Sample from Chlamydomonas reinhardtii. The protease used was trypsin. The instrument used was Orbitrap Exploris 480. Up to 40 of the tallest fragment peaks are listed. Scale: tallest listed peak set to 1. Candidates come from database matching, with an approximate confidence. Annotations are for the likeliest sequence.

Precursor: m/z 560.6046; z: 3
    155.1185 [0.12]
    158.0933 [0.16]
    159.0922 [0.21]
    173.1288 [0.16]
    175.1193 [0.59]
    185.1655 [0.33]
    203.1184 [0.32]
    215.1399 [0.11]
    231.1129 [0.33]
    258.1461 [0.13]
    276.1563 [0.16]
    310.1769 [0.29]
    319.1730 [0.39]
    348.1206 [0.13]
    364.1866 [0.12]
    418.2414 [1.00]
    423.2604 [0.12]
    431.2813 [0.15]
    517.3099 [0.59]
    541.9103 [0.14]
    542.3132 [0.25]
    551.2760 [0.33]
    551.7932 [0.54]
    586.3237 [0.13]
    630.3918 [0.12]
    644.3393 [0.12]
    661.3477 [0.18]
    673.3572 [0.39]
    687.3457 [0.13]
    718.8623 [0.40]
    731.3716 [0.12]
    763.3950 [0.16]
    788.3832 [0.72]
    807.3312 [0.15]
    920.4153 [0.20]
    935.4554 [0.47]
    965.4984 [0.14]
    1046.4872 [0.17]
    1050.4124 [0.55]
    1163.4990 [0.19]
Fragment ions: 175.12 = y1 +R; 319.17 = y3 +GS; 418.24 = y4 +V; 517.31 = y5 +V; 630.39 = y6 +L; 661.35 = y11²⁺; 718.86 = y12²⁺ +D; 1050.41 = b8; 1163.50 = b9 +L; 158.09 = y1-NH3
Sequence: DQDEREYNLVVGSR
Posterior probability: 0.99
Mods: none; Matched intensity: 38%; Bonds covered: 7 of 13; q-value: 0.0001; Precursor neutral mass: 1678.792 Da